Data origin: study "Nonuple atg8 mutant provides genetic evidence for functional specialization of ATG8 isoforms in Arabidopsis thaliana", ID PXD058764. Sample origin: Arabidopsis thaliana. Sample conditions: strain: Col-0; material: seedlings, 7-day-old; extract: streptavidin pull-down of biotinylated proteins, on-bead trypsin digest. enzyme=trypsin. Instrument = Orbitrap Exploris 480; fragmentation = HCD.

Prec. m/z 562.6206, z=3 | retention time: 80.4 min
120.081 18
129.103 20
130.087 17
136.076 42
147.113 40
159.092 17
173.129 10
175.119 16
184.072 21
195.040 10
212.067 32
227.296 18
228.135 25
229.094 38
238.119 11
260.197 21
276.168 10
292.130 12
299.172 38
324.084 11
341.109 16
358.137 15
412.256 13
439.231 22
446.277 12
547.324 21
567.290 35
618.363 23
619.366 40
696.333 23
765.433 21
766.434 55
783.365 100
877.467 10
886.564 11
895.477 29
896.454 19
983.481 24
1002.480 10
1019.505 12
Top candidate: LNALYQSLSEQYTR 0.99
Elemental formula: C74H116N20O25; Mass error: -1.2 ppm; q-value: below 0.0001; Order not shown by the fragments: L1-N2, Y5-Q6
Peak identities:
136.076 → imm(Y)
175.119 → y1
228.135 → b2
276.168 → y2
299.172 → b3
412.256 → b4
439.231 → y3
567.290 → y4
696.333 → y5
783.365 → y6
896.454 → y7
983.481 → y8